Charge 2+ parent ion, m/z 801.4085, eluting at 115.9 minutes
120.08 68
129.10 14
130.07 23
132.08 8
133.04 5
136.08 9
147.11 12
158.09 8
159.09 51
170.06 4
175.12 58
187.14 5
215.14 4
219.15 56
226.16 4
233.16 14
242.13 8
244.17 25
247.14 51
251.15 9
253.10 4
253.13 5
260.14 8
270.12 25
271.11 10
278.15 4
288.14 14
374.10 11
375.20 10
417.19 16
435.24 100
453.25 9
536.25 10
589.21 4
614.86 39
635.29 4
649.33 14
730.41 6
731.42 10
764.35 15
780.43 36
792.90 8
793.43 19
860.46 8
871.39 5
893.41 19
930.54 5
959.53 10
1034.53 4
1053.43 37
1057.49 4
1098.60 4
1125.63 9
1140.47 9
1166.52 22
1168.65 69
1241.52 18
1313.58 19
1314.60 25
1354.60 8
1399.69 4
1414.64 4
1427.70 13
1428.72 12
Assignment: C[+39.9949]TELRVESVWALR (likely, 70%); another sequence or form (long shot, 30%)
Measured neutral mass: 1600.802 Da
Labelled peaks: 175.12 -> y1, 159.09 -> Imm-W, 614.86 -> y10++, 1314.60 -> b11, 1427.70 -> b12, 374.10 -> b3, 731.42 -> y6, 959.53 -> y8, 792.90 -> prec-NH3++, 860.46 -> y7, 158.09 -> y1-NH3, 871.39 -> b7, 1057.49 -> b9, 1399.69 -> a12, 1098.60 -> y9-NH3

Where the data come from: Taxon: Nematostella vectensis. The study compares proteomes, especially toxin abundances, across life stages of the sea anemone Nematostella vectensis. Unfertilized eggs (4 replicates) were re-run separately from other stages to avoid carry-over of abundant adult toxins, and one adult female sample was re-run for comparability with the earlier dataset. Digestion: trypsin. MS/MS on Q Exactive, fragmentation by HCD.